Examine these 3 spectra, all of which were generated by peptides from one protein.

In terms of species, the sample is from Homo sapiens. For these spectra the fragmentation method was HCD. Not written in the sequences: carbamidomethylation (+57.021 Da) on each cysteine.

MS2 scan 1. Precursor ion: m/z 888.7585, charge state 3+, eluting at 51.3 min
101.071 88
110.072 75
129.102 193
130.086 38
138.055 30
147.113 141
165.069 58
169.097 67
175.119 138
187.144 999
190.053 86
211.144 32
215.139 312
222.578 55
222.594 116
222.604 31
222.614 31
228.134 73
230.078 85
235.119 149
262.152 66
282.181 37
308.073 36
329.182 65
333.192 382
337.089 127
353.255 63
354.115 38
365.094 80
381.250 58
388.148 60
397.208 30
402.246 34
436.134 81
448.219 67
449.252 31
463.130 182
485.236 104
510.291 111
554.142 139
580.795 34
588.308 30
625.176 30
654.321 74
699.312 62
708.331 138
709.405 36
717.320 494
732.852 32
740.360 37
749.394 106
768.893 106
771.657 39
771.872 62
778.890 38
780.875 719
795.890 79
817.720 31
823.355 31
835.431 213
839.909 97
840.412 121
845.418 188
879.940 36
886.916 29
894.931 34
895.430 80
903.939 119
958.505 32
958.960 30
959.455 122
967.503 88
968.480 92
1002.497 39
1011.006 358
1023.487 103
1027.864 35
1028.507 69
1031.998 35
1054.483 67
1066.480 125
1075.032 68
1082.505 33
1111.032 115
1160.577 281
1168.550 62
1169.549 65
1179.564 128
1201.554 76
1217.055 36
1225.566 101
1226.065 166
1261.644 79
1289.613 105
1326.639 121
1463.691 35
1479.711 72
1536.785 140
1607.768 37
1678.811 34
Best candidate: TINN(deam)GTQQQAQSMTTTIKPGDDWK, near certain
Explained peaks: y1+ = 147.113, y2+ = 333.192, y3+ = 448.219, y6+ = 717.320, y7+ = 845.418, y8+ = 958.505, y10++ = 580.795, y11+ = 1261.644, y13+ = 1479.711, y13++ = 740.360, y14+ = 1607.768, y15+ = 1678.811, y15++ = 839.909, y16++ = 903.939, y18++ = 1031.998, y20++ = 1111.032, y21++ = 1168.550, y22++ = 1225.566, b2+ = 215.139, b3+ = 329.182, y1-H2O+ = 129.102, y1-NH3+ = 130.086, y6-H2O+ = 699.312, y16-H2O++ = 894.931, y16-NH3++ = 895.430, y17-H2O++ = 958.960, y17-NH3++ = 959.455, y18-NH3++ = 1023.487, y22-NH3++ = 1217.055, a2+ = 187.144, int. IN = 228.134, int. NN(deam) = 230.078, int. NN(deam)GT = 388.148, imm(Q) = 101.071, y15++ isotope = 840.412, y22++ isotope = 1226.065

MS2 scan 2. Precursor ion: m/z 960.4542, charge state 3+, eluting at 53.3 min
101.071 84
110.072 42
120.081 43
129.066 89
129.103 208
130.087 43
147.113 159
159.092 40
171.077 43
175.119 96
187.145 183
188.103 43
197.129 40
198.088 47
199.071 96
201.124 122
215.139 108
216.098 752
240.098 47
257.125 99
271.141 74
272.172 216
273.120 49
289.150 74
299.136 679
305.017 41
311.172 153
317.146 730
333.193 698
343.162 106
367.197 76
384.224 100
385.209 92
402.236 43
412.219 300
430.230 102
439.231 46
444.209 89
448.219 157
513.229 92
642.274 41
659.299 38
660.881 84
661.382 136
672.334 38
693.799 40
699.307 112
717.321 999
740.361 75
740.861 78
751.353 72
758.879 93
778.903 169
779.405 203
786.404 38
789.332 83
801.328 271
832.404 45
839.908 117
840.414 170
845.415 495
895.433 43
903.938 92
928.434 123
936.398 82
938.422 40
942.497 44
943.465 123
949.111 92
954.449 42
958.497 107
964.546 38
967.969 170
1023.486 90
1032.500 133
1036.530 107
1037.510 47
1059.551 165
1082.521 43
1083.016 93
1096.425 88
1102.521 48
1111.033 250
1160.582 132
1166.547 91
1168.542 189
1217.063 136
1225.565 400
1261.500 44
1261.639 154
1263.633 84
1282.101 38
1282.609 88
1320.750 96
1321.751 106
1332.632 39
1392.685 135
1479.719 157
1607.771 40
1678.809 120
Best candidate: TNTINN(deam)GTQQQAQSMTTTIKPGDDWK, near certain
Explained peaks: y1+ = 147.113, y2+ = 333.193, y3+ = 448.219, y6+ = 717.321, y7+ = 845.415, y8+ = 958.497, y9+ = 1059.551, y11+ = 1261.639, y12+ = 1392.685, y13+ = 1479.719, y13++ = 740.361, y14+ = 1607.771, y15+ = 1678.809, y15++ = 839.908, y16++ = 903.938, y17++ = 967.969, y19++ = 1082.521, y20++ = 1111.033, y21++ = 1168.542, y22++ = 1225.565, y23++ = 1282.101, y24++ = 1332.632, b2+ = 216.098, b3+ = 317.146, b4+ = 430.230, b6+ = 659.299, y1-H2O+ = 129.103, y1-NH3+ = 130.087, y4-H2O++ = 273.120, y16-NH3++ = 895.433, y18-NH3++ = 1023.486, y20-NH3++ = 1102.521, y22-NH3++ = 1217.063, b2-H2O+ = 198.088, b2-NH3+ = 199.071, b3-H2O+ = 299.136, b4-H2O+ = 412.219, b6-NH3+ = 642.274, a2+ = 188.103, a3+ = 289.150, a4+ = 402.236, prec-H2O+++ = 954.449, int. TI-CO = 187.145, int. TI-H2O = 197.129, int. TI = 215.139, int. QQ = 257.125, int. INN(deam) = 343.162, int. TINN(deam) = 444.209, imm(Q) = 101.071, imm(W) = 159.092, y13++ isotope = 740.861, y15++ isotope = 840.414, y19++ isotope = 1083.016, y23++ isotope = 1282.609

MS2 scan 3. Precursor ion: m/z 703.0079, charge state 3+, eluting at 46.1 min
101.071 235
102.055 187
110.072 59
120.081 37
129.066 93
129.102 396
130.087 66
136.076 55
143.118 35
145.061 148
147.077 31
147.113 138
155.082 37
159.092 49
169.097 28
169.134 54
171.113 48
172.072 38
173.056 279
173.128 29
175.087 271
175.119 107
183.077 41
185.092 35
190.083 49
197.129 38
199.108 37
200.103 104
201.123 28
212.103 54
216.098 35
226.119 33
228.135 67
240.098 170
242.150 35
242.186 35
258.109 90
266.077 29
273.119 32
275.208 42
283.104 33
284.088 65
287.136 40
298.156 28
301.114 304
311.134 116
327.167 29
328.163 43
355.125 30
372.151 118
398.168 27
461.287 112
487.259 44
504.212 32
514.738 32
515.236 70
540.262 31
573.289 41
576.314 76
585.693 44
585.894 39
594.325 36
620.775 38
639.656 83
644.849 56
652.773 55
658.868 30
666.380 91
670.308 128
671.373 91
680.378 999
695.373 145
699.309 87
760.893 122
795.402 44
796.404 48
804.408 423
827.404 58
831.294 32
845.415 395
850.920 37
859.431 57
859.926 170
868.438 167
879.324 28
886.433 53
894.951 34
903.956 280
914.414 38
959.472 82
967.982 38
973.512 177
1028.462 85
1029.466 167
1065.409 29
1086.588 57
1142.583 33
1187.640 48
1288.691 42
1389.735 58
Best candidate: (carb)-Q(deam)QAQSMTTTIKPGDDWKK, very likely
Explained peaks: y1+ = 147.113, y2+ = 275.208, y3+ = 461.287, y4+ = 576.314, y7+ = 845.415, y8+ = 973.512, y8++ = 487.259, y9+ = 1086.588, y10+ = 1187.640, y10++ = 594.325, y11+ = 1288.691, y11++ = 644.849, y12+ = 1389.735, y12++ = 695.373, y13++ = 760.893, y14++ = 804.408, y15++ = 868.438, y16++ = 903.956, y17++ = 967.982, b1+ = 173.056, b2+ = 301.114, b3+ = 372.151, y1-H2O+ = 129.102, y1-NH3+ = 130.087, y7-H2O+ = 827.404, y14-H2O++ = 795.402, y15-H2O++ = 859.431, y15-NH3++ = 859.926, y16-H2O++ = 894.951, y17-NH3++ = 959.472, b2-H2O+ = 283.104, b2-NH3+ = 284.088, b3-NH3+ = 355.125, a1+ = 145.061, a2+ = 273.119, int. PG = 155.082, int. QA = 200.103, int. QS = 216.098, int. IK = 242.186, int. AQS = 287.136, int. QAQ = 328.163, int. PGDDWK = 699.309, imm(Q) = 101.071, imm(W) = 159.092

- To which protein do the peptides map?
  Probable ATP-dependent RNA helicase DDX6 (DDX6, P26196).

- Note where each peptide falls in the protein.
  TNTINNGTQQQAQSMTTTIKPGDDWK (48-73), TINNGTQQQAQSMTTTIKPGDDWK (50-73), QQAQSMTTTIKPGDDWKK (57-74).

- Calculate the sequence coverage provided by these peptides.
  Residue count: 27 covered of 483 total (6%).